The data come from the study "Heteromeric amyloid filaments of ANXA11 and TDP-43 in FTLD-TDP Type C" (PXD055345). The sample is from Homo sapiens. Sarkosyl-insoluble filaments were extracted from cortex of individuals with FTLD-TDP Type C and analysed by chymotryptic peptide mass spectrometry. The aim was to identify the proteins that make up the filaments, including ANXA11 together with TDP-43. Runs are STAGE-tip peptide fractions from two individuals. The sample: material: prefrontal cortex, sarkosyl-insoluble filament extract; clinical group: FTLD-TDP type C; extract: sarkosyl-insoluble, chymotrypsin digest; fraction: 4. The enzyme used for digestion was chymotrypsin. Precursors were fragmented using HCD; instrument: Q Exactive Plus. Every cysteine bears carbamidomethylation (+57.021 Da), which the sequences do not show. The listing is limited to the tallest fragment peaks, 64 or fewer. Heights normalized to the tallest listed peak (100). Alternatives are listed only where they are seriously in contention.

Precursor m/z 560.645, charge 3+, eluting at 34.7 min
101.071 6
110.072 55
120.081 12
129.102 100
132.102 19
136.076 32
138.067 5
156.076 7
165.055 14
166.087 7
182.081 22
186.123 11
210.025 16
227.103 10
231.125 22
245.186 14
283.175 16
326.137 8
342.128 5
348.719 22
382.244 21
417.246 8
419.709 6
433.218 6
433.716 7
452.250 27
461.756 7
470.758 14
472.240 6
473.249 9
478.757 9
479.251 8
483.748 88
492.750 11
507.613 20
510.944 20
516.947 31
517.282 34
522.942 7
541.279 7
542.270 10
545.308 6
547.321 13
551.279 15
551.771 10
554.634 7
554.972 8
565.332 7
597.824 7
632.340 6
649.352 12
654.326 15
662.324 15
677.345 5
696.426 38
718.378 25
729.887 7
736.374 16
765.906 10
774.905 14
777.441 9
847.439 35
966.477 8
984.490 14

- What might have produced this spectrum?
  NRYVEGKHPPEKLL - 0.99

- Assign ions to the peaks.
  132.102  y1+
245.186  y2+
696.426  y6+
348.719  y6++
417.246  y7++
662.324  b5+
847.439  b7+
984.490  b8+
492.750  b8++
541.279  b9++
654.326  b11++
718.378  b12++
774.905  b13++
966.477  b8-H2O+
483.748  b8-H2O++
765.906  b13-H2O++
554.634  precursor-H2O+++
554.972  precursor-NH3+++
186.123  int(GK)
227.103  int(PE)
452.250  int(PPEK)
565.332  int(PPEKL)
110.072  imm H
136.076  imm Y

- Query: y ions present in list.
  y1, y2, y6 and y7.

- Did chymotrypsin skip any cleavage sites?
  After Y3 and L13; 2 in total.

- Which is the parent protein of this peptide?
  Heat shock 70 kDa protein 12A (HSPA12A, O43301), residues 543 to 556.

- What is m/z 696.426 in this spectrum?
  The ion y6+ gives the peak at m/z 696.426; it corresponds to the last 6 residues (PPEKLL), charge 1+.